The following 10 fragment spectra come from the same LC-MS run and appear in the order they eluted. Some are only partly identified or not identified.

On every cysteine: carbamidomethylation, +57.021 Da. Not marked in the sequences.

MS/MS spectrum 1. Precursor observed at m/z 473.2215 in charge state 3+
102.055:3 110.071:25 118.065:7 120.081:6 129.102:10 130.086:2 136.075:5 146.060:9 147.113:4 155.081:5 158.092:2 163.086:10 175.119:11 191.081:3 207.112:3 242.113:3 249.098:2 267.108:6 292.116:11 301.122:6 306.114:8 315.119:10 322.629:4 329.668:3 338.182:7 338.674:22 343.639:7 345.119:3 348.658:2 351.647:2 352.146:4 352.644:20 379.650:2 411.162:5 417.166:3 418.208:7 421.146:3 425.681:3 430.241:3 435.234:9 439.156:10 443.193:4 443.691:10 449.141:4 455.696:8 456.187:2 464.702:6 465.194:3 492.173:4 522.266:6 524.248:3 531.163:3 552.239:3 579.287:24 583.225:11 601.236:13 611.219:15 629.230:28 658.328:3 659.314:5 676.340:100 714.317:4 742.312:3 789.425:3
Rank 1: W(+3.99)GDEHIPGSPYR, fairly confident, 90%
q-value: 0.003; Source protein: Filamin-A (FLNA, P21333); Residues: 2632-2643
Peak annotations: 676.340 (y6), 629.230 (b5), 110.071 (Imm-H), 579.287 (y5), 338.674 (y6++), 611.219 (b5-H2O), 601.236 (a5), 175.119 (y1), 439.156 (int. GDEH), 163.086 (a1), 315.119 (b5++), 435.234 (y3), 306.114 (b5-H2O++), 418.208 (y3-NH3), 338.182 (y2), 267.108 (int. EH), 522.266 (y4), 659.314 (y6-NH3), 155.081 (int. PG), 136.075 (Imm-Y), 714.317 (a6), 492.173 (b4), 329.668 (y6-H2O++), 345.119 (b3-H2O), 789.425 (y7), 242.113 (int. PGS), 658.328 (y6-H2O), 102.055 (Imm-E), 742.312 (b6), 249.098 (int. EH-H2O), 158.092 (y1-NH3)

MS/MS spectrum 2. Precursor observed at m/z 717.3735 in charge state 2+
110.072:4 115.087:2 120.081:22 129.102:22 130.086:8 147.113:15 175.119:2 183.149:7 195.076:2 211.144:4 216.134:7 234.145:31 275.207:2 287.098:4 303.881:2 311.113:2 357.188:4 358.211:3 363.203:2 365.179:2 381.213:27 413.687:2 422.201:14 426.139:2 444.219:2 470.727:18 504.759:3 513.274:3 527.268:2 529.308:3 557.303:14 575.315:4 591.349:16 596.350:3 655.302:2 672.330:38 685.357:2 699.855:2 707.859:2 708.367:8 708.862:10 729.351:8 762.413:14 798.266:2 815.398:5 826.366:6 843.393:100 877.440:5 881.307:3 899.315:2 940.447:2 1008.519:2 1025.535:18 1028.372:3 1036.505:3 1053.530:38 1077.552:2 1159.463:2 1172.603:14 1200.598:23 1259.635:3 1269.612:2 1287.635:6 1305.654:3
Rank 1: RAESLN(+0.98)GNPLFSK, confident, 99%
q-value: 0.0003; Source protein: Ferrochelatase, mitochondrial (FECH, P22830); Residues: 367-379
Peak annotations: 843.393 (b8), 1053.530 (b10), 672.330 (b6), 234.145 (y2), 381.213 (y3), 1200.598 (b11), 129.102 (y1-H2O), 120.081 (Imm-F), 1025.535 (a10), 470.727 (b9++), 591.349 (y5), 147.113 (y1), 1172.603 (a11), 422.201 (b8++), 762.413 (y7), 557.303 (b5), 708.862 (p-NH3++), 729.351 (b7), 130.086 (y1-NH3), 708.367 (p-H2O++), 183.149 (int. PL-CO), 216.134 (y2-H2O), 1287.635 (b12), 826.366 (b8-NH3), 815.398 (a8), 877.440 (y8), 211.144 (int. PL), 357.188 (b3), 287.098 (int. N(+0.98)GN), 1036.505 (b10-NH3), 358.211 (int. PLF), 529.308 (a5), 1259.635 (y12-H2O), 444.219 (b4), 527.268 (b10++), 1269.612 (b12-H2O), 940.447 (b9), 655.302 (b6-NH3), 363.203 (y3-H2O), 365.179 (b7++), 413.687 (b8-NH3++), 1077.552 (y10)

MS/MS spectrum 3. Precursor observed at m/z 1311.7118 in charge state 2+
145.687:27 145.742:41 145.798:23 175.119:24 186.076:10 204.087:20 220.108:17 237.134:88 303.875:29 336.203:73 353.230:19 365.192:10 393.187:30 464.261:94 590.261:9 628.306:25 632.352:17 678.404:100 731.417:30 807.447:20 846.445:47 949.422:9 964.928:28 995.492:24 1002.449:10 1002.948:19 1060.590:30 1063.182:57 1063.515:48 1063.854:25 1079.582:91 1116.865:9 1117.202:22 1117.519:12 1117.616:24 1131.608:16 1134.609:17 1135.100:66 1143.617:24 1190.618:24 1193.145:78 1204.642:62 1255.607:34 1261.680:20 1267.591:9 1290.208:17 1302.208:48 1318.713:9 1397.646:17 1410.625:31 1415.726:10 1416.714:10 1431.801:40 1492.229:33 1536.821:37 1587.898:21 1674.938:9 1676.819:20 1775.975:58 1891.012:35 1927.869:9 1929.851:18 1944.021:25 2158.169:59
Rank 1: VHVQPAVDTSGVKVSGPGVEPHGVLR picked at isotope +1, confident, 99%
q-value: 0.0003; Source protein: Filamin-C (FLNC, Q14315); Residues: 1242-1267
Peak annotations: 678.404 (y6), 464.261 (b4), 1079.582 (y22++), 237.134 (b2), 1193.145 (y24++), 336.203 (b3), 1135.100 (y23-NH3++), 1204.642 (y12), 2158.169 (y22), 1775.975 (y18), 1302.208 (p-H2O++), 846.445 (b8), 1431.801 (y14), 1891.012 (y19), 731.417 (b7), 1060.590 (y10), 1944.021 (b20), 175.119 (y1), 1117.616 (y11), 1190.618 (b12), 1143.617 (y23++), 1587.898 (y16), 1261.680 (y25++), 807.447 (y7), 1134.609 (y23-H2O++), 632.352 (b6), 365.192 (int. HVQ), 1674.938 (y17), 1318.713 (b13)

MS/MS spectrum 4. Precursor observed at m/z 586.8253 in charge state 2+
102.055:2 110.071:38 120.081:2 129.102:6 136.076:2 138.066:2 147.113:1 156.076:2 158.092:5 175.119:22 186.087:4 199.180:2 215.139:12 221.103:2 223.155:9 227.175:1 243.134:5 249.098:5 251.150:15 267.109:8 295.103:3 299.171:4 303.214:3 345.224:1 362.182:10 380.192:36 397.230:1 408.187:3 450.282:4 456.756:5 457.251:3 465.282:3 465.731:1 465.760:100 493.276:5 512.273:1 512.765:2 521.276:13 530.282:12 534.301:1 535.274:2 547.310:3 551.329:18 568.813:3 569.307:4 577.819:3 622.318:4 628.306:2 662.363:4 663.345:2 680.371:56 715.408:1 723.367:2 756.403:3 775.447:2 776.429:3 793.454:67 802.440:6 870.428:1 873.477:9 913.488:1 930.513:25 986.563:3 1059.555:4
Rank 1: LEHLETFKR, confident, 99%
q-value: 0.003
Peak annotations: 465.760 (y7++), 793.454 (y6), 680.371 (y5), 110.071 (Imm-H), 380.192 (b3), 930.513 (y7), 175.119 (y1), 551.329 (y4), 251.150 (int. HL), 521.276 (y8-H2O++), 530.282 (y8++), 215.139 (a2), 223.155 (int. HL-CO), 267.109 (int. EH), 493.276 (b4), 249.098 (int. EH-H2O), 158.092 (y1-NH3), 243.134 (b2), 456.756 (y7-H2O++), 622.318 (b5), 450.282 (y3), 662.363 (y5-H2O), 1059.555 (y8), 776.429 (y6-NH3), 577.819 (p-H2O++), 465.282 (a4), 457.251 (y7-NH3++), 303.214 (y2), 663.345 (y5-NH3), 120.081 (Imm-F), 102.055 (Imm-E), 775.447 (y6-H2O), 723.367 (b6), 913.488 (y7-NH3), 397.230 (y6++), 534.301 (y4-NH3), 870.428 (b7)

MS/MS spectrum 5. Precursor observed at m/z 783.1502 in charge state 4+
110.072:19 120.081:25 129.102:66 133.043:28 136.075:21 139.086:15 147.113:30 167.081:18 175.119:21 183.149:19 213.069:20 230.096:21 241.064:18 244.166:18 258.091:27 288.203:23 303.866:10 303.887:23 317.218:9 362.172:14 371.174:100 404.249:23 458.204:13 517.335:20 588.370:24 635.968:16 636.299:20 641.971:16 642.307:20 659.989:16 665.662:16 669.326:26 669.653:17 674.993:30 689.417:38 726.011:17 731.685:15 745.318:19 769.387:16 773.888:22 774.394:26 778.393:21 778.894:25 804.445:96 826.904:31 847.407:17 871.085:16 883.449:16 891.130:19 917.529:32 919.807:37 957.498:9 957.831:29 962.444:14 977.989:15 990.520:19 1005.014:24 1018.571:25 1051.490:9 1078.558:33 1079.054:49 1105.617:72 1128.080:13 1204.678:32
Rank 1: CPISATDKVFGTHKDHEVSTLDTAISAVK picked at isotope +2, confident, 99%
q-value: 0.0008; Source protein: Cardiomyopathy-associated protein 5 (CMYA5, Q8N3K9); Residues: 3518-3546
Peak annotations: 371.174 (b3), 804.445 (y8), 1105.617 (y11), 129.102 (y1-H2O), 1079.054 (y20++ isotope), 689.417 (y7), 919.807 (y26+++), 1078.558 (y20++), 917.529 (y9), 1204.678 (y12), 674.993 (b18+++), 147.113 (y1), 957.831 (y27+++ isotope), 133.043 (a1), 258.091 (b2), 1018.571 (y10), 120.081 (Imm-F), 1005.014 (y19++), 588.370 (y6), 404.249 (y4), 230.096 (a2), 778.393 (p-NH3++++), 642.307 (b17+++ isotope), 517.335 (y5), 110.072 (Imm-H), 745.318 (b7), 847.407 (b23+++), 871.085 (b24+++), 641.971 (b17+++), 962.444 (b17++), 1128.080 (y21++), 458.204 (b4), 317.218 (y3), 957.498 (y27+++)

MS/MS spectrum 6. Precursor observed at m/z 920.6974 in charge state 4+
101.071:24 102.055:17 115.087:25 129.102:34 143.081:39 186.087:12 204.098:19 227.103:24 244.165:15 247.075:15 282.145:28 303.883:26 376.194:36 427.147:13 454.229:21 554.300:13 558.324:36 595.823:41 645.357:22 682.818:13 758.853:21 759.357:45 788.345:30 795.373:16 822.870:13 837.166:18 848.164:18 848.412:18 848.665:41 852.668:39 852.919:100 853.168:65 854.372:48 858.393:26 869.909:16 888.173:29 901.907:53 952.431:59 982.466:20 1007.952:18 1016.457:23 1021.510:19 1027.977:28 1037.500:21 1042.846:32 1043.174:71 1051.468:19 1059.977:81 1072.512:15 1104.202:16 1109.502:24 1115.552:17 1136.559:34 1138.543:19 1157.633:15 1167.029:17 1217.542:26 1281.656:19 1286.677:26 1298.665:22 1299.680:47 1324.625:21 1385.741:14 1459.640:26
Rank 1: AAEPPSPPGKVTLTDVSQTSASLM(+15.99)WEKPEHDGGSR picked at isotope +1, leaning, 80%; else AAEPPSPPGKVTLTDVSQTSASLMW(+15.99)EKPEHDGGSR picked at isotope +1, doubtful, 15%
Source protein: Titin (TTN, Q8WZ42); Residues: 25136-25170
Peak annotations (top candidate): 852.919 (y32++++ isotope), 1059.977 (y19++), 1043.174 (y29+++ isotope), 853.168 (y32++++ 2nd isotope), 952.431 (y17++), 901.907 (y16++), 854.372 (y8), 143.081 (b2), 852.668 (y32++++), 376.194 (y4), 1136.559 (y32+++), 1042.846 (y29+++), 282.145 (int. PPS), 1027.977 (y19-CH4SO++), 858.393 (y15++), 1217.542 (y22++), 115.087 (a2), 101.071 (Imm-Q), 1109.502 (y20++), 1016.457 (y18++), 1324.625 (y24++), 982.466 (y9), 1051.468 (y19-NH3++), 1007.952 (y18-NH3++), 1167.029 (y21++), 102.055 (Imm-E), 1115.552 (b12-NH3), 869.909 (y16-CH4SO++), 1104.202 (y31+++), 822.870 (y14++)

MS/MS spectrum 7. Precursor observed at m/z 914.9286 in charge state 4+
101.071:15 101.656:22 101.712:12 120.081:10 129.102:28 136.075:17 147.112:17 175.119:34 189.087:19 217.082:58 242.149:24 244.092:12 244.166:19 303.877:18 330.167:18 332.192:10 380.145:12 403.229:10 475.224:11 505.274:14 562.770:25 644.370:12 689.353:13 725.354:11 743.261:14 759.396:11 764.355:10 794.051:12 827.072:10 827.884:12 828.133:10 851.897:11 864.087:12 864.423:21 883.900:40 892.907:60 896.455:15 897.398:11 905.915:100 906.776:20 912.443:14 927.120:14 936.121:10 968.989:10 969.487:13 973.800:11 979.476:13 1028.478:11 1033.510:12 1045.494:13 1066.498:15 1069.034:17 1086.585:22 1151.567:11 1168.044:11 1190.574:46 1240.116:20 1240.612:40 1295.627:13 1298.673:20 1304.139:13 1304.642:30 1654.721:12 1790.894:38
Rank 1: SELQDM(+15.99)EAQQVNEAESAREQLQDLHDQIAGQK picked at isotope +2, fairly confident, 90%
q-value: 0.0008; Source protein: Golgin subfamily A member 5 (GOLGA5, Q8TBA6); Residues: 494-525
Peak annotations: 217.082 (b2), 1190.574 (y21++), 1240.612 (y22++ isotope), 1304.642 (y23++ isotope), 129.102 (y1-H2O), 242.149 (int. IAG), 1240.116 (y22++), 189.087 (a2), 330.167 (b3), 147.112 (y1), 1069.034 (y19++), 101.071 (Imm-Q), 1066.498 (y28+++), 896.455 (y8), 505.274 (y9++), 912.443 (y24+++), 969.487 (y17++ isotope), 1295.627 (y23-NH3++), 1304.139 (y23++), 689.353 (y18+++), 1033.510 (y18++), 1654.721 (b15-CH4SO), 644.370 (y6), 794.051 (y21+++), 759.396 (y7), 403.229 (y4), 332.192 (y3), 936.121 (y25+++), 827.072 (y22+++), 968.989 (y17++)

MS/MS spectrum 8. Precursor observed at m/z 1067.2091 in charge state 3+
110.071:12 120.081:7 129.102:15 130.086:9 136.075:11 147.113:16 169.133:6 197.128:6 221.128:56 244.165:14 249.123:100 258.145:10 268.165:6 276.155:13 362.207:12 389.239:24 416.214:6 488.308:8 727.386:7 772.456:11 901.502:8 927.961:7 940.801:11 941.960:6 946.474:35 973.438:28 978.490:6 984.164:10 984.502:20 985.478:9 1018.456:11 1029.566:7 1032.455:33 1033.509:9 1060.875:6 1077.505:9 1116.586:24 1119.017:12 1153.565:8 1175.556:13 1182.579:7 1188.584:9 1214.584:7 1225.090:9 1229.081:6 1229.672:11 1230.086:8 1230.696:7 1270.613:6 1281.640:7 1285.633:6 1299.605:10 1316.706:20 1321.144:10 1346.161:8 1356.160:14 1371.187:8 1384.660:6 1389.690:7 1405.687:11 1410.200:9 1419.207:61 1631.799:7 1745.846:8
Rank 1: TFLPVALSCRDEIENHSLSQEGNLVLEK picked at isotope +1, confident, 99%
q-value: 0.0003; Source protein: Cardiomyopathy-associated protein 5 (CMYA5, Q8N3K9); Residues: 2634-2661
Peak annotations: 249.123 (b2), 1419.207 (y25++), 221.128 (a2), 946.474 (y25+++), 389.239 (y3), 1116.586 (y10), 984.502 (y26+++ isotope), 1316.706 (y12), 147.113 (y1), 129.102 (y1-H2O), 1356.160 (b24++), 276.155 (y2), 362.207 (b3), 110.071 (Imm-H), 1405.687 (b25++), 772.456 (y7), 1229.672 (y11), 258.145 (y2-H2O), 984.164 (y26+++), 1321.144 (y23++), 1299.605 (b23++), 985.478 (b17++), 1410.200 (y25-H2O++), 130.086 (y1-NH3), 1033.509 (b18-NH3++), 488.308 (y4), 1745.846 (b15), 901.502 (y8), 727.386 (y13++), 1029.566 (y9), 1631.799 (b14), 120.081 (Imm-F), 1389.690 (b12), 941.960 (b16++), 268.165 (int. PVA), 169.133 (int. PV-CO), 1229.081 (y21++), 1060.875 (p-H2O+++), 1285.633 (y22++), 416.214 (int. SLSQ), 197.128 (int. PV)

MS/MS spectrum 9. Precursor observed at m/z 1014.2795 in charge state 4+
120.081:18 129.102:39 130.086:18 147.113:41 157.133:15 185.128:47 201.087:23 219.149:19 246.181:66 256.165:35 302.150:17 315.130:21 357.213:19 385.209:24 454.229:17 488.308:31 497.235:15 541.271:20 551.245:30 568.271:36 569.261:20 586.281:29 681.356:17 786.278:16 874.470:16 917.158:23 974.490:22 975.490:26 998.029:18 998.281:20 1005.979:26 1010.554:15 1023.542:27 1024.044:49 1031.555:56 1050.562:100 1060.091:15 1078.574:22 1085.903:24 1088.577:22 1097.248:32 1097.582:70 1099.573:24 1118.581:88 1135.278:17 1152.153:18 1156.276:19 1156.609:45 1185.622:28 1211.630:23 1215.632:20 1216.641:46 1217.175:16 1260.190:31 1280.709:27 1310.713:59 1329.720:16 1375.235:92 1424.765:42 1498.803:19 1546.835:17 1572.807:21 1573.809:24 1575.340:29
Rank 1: IAAENSIGM(+15.99)GPFVETSEALVIREPITVPERPEDLEVK picked at isotope +2, confident, 98%
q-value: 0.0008; Source protein: Titin (TTN, Q8WZ42); Residues: 17617-17653
Peak annotations: 1050.562 (y28+++), 1375.235 (y24++), 1118.581 (y30+++), 246.181 (y2), 1031.555 (y27+++), 185.128 (b2), 1156.609 (y31+++ isotope), 1424.765 (y25++), 147.113 (y1), 129.102 (y1-H2O), 568.271 (b6-H2O), 256.165 (b3), 488.308 (y4), 1260.190 (y22++), 1575.340 (y28++), 586.281 (b6), 1099.573 (y29+++), 385.209 (b4), 1211.630 (y10), 201.087 (int. AE), 917.158 (y24+++), 315.130 (int. AEN), 569.261 (b6-NH3), 1156.276 (y31+++), 357.213 (y3-H2O), 1152.153 (y20++), 130.086 (y1-NH3), 120.081 (Imm-F), 1546.835 (y27++), 302.150 (int. GPF), 681.356 (b7-H2O), 157.133 (a2), 1010.554 (y17++), 1060.091 (y18++)

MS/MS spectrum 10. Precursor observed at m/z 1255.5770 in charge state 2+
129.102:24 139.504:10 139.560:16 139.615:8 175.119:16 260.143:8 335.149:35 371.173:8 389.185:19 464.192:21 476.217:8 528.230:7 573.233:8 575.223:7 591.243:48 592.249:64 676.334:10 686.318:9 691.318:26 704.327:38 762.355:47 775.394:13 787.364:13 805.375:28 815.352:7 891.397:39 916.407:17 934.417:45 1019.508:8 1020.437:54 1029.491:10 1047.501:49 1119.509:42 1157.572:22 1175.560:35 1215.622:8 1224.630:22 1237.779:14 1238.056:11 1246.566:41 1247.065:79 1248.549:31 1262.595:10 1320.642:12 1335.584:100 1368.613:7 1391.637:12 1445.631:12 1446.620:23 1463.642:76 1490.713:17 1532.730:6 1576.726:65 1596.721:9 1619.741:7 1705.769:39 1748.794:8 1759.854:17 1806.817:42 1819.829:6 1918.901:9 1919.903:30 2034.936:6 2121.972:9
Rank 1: KMESDLTQ(+0.98)LQSEVEEAVQECR, confident, 99%
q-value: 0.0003; Source protein: Myosin-6 (MYH6, P13533); Residues: 1731-1751
Peak annotations: 1335.584 (y11), 1247.065 (p-NH3++), 1463.642 (y12), 1576.726 (y13), 592.249 (y4), 1020.437 (y8), 1047.501 (b9), 591.243 (b5), 762.355 (y6), 934.417 (b8), 1806.817 (y15), 1119.509 (y9), 1246.566 (p-H2O++), 1705.769 (y14), 891.397 (y7), 704.327 (b6), 1175.560 (b10), 335.149 (y2), 1248.549 (y10), 1919.903 (y16), 805.375 (b7), 691.318 (y5), 1446.620 (y12-NH3), 464.192 (y3), 389.185 (b3), 916.407 (b8-H2O), 1490.713 (b13), 175.119 (y1), 787.364 (b7-H2O), 1391.637 (b12), 1445.631 (y12-H2O), 1029.491 (b9-H2O), 676.334 (a6), 1262.595 (b11), 686.318 (b6-H2O), 2121.972 (y18), 1918.901 (b17), 573.233 (b5-H2O), 1748.794 (b15), 476.217 (b4), 371.173 (b3-H2O), 1019.508 (a9), 260.143 (b2), 1619.741 (b14), 575.223 (y4-NH3), 2034.936 (y17), 1819.829 (b16)

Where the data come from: In terms of species, the sample is from Homo sapiens. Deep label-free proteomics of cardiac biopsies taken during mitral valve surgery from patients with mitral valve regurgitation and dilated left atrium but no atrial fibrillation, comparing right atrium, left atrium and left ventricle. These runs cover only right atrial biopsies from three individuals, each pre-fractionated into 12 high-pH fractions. Conditions of this sample: material: right atrium biopsy; clinical group: mitral valve regurgitation; fraction: 8. Protein cleavage by trypsin. Recorded with HCD fragmentation (instrument: Q Exactive).